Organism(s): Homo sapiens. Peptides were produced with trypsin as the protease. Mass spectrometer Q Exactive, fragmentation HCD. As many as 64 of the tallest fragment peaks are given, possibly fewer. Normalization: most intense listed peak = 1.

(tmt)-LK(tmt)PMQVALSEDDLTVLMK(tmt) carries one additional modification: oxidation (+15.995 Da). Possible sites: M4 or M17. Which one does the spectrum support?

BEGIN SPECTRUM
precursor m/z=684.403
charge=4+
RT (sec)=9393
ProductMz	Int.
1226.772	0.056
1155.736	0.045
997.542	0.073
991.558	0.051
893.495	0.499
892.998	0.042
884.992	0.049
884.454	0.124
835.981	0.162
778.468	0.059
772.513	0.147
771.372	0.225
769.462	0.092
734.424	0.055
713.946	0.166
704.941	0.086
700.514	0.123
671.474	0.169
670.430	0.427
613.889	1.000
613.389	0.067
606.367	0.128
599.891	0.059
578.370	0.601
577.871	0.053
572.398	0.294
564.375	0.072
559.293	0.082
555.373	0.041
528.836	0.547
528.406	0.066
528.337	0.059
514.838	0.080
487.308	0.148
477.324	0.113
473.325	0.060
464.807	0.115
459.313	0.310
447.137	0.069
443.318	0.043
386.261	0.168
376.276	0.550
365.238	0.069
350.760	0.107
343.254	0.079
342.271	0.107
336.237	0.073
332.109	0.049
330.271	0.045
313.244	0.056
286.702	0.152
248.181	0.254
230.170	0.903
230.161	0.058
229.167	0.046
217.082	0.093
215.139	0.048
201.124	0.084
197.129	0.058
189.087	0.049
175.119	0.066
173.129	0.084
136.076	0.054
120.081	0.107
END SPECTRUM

M17 fits b(5)++ at 528.836, b(6)++ at 578.370 and b(7)++ at 613.889; the alternative, M4, fails to. M17 bears the modification, and the peptide is (tmt)-LK(tmt)PMQVALSEDDLTVLM(ox)K(tmt).

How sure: 90%
Labelled peaks: 376.276 (y(1) +K(tmt)) | 343.254 (b(1) +(tmt)-L) | 700.514 (b(2) +K(tmt)) | 350.760 (b(2)++) | 464.807 (b(4)++ +PM) | 528.836 (b(5)++ +Q) | 1155.736 (b(6) +V) | 578.370 (b(6)++) | 1226.772 (b(7) +A) | 613.889 (b(7)++) | 670.430 (b(8)++ +L) | 713.946 (b(9)++ +S) | 778.468 (b(10)++ +E) | 835.981 (b(11)++ +D) | 893.495 (b(12)++ +D) | 459.313 (y(2)-CH4SO) | 572.398 (y(3)-CH4SO) | 772.513 (y(5)-CH4SO) | 704.941 (b(9)-H2O++) | 769.462 (b(10)-H2O++) | 991.558 (b(14)-H2O++) | 173.129 (LS-CO internal) | 189.087 (SE-CO internal) | 197.129 (LT-H2O internal) | 201.124 (LS internal) | 215.139 (LT internal) | 217.082 (SE internal) | 332.109 (SED internal) | 447.137 (SEDD internal) | 230.170 (intact tag)